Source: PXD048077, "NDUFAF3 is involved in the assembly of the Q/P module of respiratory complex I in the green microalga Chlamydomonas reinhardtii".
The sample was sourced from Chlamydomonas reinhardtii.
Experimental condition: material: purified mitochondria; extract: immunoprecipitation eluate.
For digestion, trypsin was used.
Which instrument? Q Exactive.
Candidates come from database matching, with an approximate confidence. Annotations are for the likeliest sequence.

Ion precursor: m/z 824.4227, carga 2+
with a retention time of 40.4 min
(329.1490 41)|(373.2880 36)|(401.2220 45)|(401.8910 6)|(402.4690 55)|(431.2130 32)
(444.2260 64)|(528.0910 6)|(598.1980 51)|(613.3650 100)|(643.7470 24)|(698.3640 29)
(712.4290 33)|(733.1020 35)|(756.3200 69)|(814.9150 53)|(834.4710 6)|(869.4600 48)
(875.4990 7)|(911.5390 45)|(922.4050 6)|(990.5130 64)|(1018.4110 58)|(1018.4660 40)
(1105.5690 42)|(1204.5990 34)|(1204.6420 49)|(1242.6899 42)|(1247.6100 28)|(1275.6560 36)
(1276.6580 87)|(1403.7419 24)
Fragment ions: y3 +PER 401.2220, y5 +LV 613.3650, y6 +V 712.4290, y7 +Y 875.4990, y8 +D 990.5130, y9 +D 1105.5690, y10 +V 1204.6420, y11 +A 1275.6560, y12 +Q 1403.7419, b4 444.2260, b11 1247.6100, b7-17 756.3200, b9-17 1018.4660
Candidate: LMQAVDDYVLVPER
Match confidence: 0.99
PTMs: none | Precursor mass error: -1.8 ppm | Matched intensity: 46% | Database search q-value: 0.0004 | Measured neutral mass: 1646.831 Da